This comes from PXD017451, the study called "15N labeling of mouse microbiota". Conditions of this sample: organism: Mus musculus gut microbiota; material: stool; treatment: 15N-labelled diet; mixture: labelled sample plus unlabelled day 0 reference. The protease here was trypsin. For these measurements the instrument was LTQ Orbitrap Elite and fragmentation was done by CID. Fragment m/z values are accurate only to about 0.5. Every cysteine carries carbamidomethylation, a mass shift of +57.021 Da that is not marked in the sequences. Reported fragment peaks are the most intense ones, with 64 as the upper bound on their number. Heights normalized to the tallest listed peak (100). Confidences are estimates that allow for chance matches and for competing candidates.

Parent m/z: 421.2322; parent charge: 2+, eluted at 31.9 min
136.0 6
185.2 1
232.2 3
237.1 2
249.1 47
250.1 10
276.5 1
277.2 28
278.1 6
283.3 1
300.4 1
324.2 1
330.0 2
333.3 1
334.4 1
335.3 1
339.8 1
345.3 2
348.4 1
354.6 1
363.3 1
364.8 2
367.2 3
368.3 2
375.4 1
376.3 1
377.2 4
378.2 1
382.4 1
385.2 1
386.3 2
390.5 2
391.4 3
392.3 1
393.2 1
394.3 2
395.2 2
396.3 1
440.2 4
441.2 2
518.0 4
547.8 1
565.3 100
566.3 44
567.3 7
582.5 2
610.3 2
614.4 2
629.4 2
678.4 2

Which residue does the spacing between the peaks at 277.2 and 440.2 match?
The gap comes to 163.0. The residue that fits is tyrosine (Y), residue mass 163.1.

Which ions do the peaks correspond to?
- 232.2: y2
- 249.1: a2
- 277.2: b2
- 345.3: y3
- 440.2: b3
- 565.3: y5
- 566.3: y5 isotope

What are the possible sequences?
YIYGIGR (confidence 95%)

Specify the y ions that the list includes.
y2, y3 and y5.

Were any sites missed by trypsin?
No, none.

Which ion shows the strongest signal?
The peak at m/z 565.3 belongs to y5, i.e. the last 5 residues (YGIGR), charge 1+.

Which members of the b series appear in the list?
b2 and b3.